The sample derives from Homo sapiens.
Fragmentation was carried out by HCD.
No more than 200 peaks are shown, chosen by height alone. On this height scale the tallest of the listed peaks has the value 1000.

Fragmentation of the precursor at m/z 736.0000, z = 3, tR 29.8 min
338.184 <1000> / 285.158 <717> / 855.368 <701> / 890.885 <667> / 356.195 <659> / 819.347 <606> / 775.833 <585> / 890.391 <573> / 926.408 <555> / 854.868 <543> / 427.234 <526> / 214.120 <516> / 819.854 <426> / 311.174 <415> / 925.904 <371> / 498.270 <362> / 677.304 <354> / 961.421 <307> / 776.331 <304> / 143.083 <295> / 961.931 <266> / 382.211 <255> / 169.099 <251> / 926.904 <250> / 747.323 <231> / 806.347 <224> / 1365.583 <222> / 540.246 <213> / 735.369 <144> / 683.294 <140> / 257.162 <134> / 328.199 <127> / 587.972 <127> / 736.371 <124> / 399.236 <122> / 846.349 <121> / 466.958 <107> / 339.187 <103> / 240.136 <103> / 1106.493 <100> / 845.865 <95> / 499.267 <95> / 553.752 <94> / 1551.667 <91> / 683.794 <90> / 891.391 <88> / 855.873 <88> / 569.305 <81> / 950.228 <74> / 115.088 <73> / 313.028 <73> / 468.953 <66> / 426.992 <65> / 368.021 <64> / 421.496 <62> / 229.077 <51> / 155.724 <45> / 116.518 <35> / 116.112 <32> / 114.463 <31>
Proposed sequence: AAAAAAAASGGAGSDNSVEHSDYR
Estimated confidence: 0.99
Modifications: none
Chemical formula: C88H136N30O37
Theoretical neutral mass: 2204.9683 Da
Matched intensity: 80%
Bonds covered: 15 of 23
Source protein: Pre-B-cell leukemia transcription factor 1 (PBX1, P40424)
Position in protein: 128-151
Protein's organism: Homo sapiens
Precursor neutral mass: 2204.978 Da
Residues the ladder does not order: G11-A12, G13-D15, N16-V18, S21-D22, Y23-R24
Fragment assignments:
m/z 115.09: a2
m/z 143.08: b2
m/z 214.12: b3
m/z 257.16: a4
m/z 285.16: b4
m/z 328.20: a5
m/z 338.18: y2
m/z 339.19: y2 13C
m/z 356.20: b5
m/z 399.24: a6
m/z 427.23: b6
m/z 498.27: b7
m/z 540.25: y4
m/z 553.75: y9++
m/z 569.31: b8
m/z 677.30: y5
m/z 683.29: y12++
m/z 683.79: y12++ 13C
m/z 747.32: y14++
m/z 775.83: y15++
m/z 776.33: y15++ 13C
m/z 806.35: y6
m/z 819.35: y16++
m/z 819.85: y16++ 13C
m/z 845.87: y17-H2O++
m/z 846.35: y17-NH3++
m/z 854.87: y17++
m/z 855.37: y17++ 13C
m/z 855.87: y17++ 13C2
m/z 890.39: y18++
m/z 925.90: y19++
m/z 926.41: b22-NH3++
m/z 926.90: b22-NH3++ 13C
m/z 961.42: y20++
m/z 961.93: y20++ 13C
m/z 1106.49: y9
m/z 1365.58: y12